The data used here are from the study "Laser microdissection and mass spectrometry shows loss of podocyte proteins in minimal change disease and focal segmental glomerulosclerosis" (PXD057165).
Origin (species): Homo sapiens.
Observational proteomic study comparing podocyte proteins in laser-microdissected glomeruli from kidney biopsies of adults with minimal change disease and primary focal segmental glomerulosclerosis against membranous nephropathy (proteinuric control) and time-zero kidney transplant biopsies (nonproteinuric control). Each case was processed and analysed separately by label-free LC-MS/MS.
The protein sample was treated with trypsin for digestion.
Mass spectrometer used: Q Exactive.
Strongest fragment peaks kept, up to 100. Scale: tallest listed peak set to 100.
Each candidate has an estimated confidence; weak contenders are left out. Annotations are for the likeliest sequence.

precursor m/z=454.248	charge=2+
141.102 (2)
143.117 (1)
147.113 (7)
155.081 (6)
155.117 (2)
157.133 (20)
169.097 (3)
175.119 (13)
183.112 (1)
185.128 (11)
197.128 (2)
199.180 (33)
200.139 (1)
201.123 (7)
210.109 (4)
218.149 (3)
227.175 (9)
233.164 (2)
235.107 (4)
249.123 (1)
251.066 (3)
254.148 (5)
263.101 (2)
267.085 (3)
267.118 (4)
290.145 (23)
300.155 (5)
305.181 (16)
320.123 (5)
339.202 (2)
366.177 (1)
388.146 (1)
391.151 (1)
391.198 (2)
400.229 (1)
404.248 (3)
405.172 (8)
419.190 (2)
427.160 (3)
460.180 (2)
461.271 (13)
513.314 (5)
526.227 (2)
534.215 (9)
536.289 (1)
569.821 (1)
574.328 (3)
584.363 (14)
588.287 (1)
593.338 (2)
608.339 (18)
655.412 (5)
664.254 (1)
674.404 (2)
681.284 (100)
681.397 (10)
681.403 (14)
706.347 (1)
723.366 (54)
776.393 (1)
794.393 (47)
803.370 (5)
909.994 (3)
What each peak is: 147.113 = y1, 157.133 = a2, 185.128 = b2, 200.139 = y2-H2O, 201.123 = y2-NH3, 218.149 = y2, 300.155 = b3, 305.181 = y3, 320.123 = DFG internal, 391.198 = FGVS internal, 404.248 = y4, 419.190 = DFGV internal, 461.271 = y5, 608.339 = y6, 723.366 = y7, 776.393 = y8-H2O
Plausible peptides:
#1 LADFGVSAK - 99%
Formula: C41H66N10O13
Calculated mass: 906.4811 Da
Explained intensity: 31%
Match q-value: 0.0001
Order taken from the database: L1-A2